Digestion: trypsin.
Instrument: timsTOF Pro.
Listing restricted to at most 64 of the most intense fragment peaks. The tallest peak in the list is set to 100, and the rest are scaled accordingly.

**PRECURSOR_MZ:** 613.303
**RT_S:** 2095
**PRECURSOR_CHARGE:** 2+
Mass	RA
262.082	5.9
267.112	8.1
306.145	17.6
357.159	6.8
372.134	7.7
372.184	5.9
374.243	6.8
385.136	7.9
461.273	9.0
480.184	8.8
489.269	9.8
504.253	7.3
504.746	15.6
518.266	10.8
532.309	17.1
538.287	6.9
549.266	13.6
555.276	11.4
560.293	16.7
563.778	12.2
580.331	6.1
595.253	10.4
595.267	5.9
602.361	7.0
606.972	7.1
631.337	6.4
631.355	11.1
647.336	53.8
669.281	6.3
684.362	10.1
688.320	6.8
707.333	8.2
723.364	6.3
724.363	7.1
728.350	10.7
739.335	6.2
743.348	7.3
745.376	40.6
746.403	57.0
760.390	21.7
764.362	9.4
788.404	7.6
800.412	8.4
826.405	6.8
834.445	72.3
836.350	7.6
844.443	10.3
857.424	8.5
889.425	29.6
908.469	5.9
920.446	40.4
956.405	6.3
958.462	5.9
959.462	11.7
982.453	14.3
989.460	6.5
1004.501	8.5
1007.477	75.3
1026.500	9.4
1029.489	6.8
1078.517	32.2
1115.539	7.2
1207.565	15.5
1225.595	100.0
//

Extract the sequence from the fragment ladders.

The 2+ precursor at m/z 613.303 corresponds to a neutral mass of 1224.591 Da.

Beginning at water plus a proton (19.018), read the y ions from the C-terminus:
y ion 374.243: +355.225 = an unassigned stretch
y ion 461.273: +87.030 = S
y ion 532.309: +71.036 = A
y ion 647.336: +115.027 = D
y ion 746.403: +99.067 = V
y ion 920.446: +174.043 = C(+71.04)
y ion 1007.477: +87.031 = S
y ion 1078.517: +71.040 = A
Difference between MH+ and the last y ion: 147.08 = F

b-ion ladder, read starting at the N-terminus, from a single proton (1.007):
b ion 306.145: +305.138 = an unassigned stretch
b ion 480.184: +174.039 = C(+71.04)

That gives FASC[Propionamide]VDAS[gap 355.225]; these steps do not settle the rest.

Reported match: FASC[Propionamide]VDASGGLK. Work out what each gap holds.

355.225 = GGLK (calculated 355.222)
Its calculated mass is 1224.581 Da, and the precursor gives 1224.591.

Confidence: 99%
Assigned peaks:
374.243	y4
461.273	y5
532.309	y6
647.336	y7
746.403	y8
920.446	y9
1007.477	y10
504.253	y10^2+
1078.517	y11
306.145	b3
480.184	b4
989.460	y10-H2O
1225.595	prec